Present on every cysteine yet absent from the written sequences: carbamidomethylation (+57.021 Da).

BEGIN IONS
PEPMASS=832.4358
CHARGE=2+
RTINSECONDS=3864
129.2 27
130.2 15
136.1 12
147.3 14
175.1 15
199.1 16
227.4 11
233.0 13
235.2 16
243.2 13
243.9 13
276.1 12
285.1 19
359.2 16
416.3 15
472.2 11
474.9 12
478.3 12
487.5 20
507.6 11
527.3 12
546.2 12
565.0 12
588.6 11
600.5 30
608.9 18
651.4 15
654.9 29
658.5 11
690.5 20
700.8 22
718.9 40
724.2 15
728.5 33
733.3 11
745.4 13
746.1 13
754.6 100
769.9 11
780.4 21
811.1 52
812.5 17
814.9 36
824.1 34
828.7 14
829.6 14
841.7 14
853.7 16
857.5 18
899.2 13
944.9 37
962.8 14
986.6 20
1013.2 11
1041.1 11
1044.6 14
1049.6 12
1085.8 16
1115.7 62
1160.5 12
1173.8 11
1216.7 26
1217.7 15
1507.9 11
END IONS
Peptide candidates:
* (carb)-IAGYTEEEKLQIAR 85%
Modifications: carbamylation on the N-terminus
Error: -0.4 ppm
Intensity explained: 42%
Bond coverage: 12 of 13
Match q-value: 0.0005
Observed mass: 1662.857 Da
Order not fixed by the main ion series: I12-A13
Peaks accounted for:
- 175.1: y1
- 359.2: y3
- 487.5: y4
- 600.5: y5
- 728.5: y6
- 857.5: y7
- 986.6: y8
- 1115.7: y9
- 1216.7: y10
- 608.9: y10^2+
- 690.5: y11^2+
- 718.9: y12^2+
- 1507.9: y13
- 754.6: y13^2+
- 285.1: b3
- 1160.5: b10-NH3
- 129.2: a1
- 745.4: b13^2+ or y13-H2O^2+
- 136.1: imm. Y
- 1217.7: y10 M+1

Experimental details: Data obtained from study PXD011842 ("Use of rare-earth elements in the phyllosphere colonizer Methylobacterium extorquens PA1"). Sample from Methylorubrum extorquens PA1. The sample: strain: PA1; material: bacterial cells. The peptides come from proteins digested with trypsin. Run on Orbitrap Fusion, fragmented with HCD. The fragment scans are low resolution (about ±0.5 m/z).